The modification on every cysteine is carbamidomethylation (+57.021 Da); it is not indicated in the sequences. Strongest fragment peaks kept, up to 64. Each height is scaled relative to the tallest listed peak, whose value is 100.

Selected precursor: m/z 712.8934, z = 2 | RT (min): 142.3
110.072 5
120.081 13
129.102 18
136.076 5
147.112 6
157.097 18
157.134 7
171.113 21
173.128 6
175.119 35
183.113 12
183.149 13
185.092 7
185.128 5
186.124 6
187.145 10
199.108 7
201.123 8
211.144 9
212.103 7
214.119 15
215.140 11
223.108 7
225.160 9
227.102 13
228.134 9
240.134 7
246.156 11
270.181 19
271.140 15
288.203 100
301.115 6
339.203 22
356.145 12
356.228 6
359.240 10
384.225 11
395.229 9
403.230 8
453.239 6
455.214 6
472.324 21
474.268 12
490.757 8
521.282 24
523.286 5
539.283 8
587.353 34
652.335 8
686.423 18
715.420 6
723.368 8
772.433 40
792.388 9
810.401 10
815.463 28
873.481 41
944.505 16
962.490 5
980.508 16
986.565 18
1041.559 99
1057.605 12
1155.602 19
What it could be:
#1 LGVNPEEVLADLR - 0.99
Mods: none; Calculated mass: 1423.7671 Da; Intensity explained: 58%; Protein: Neuropeptide-like peptides nlp-40 (nlp-40, Q9N4D8); Organism: Caenorhabditis elegans; Measured neutral mass: 1423.772 Da
What each peak is: [(129.102, "internal-GV-CO"), (157.097, "internal-GV"), (157.134, "internal-LA-CO"), (171.113, "b2"), (175.119, "y1"), (185.128, "internal-LA"), (186.124, "internal-VN-CO"), (199.108, "internal-PE-CO"), (212.103, "internal-NP"), (214.119, "internal-VN"), (227.102, "internal-PE"), (270.181, "b3"), (271.140, "internal-GVN"), (288.203, "y2"), (356.145, "internal-PEE"), (356.228, "a4"), (384.225, "b4"), (403.230, "y3"), (455.214, "internal-PEEV"), (474.268, "y4"), (521.282, "y9(2+)"), (587.353, "y5"), (686.423, "y6"), (815.463, "y7"), (944.505, "y8"), (1041.559, "y9"), (1155.602, "y10")]

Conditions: Species in the dataset: Caenorhabditis elegans and Homo sapiens. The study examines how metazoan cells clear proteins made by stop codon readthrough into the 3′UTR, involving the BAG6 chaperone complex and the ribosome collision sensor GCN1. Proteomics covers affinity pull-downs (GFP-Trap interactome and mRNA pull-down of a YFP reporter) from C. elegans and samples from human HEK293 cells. Digestion of the proteins employed trypsin. Precursors were fragmented using HCD; instrument: Q Exactive HF.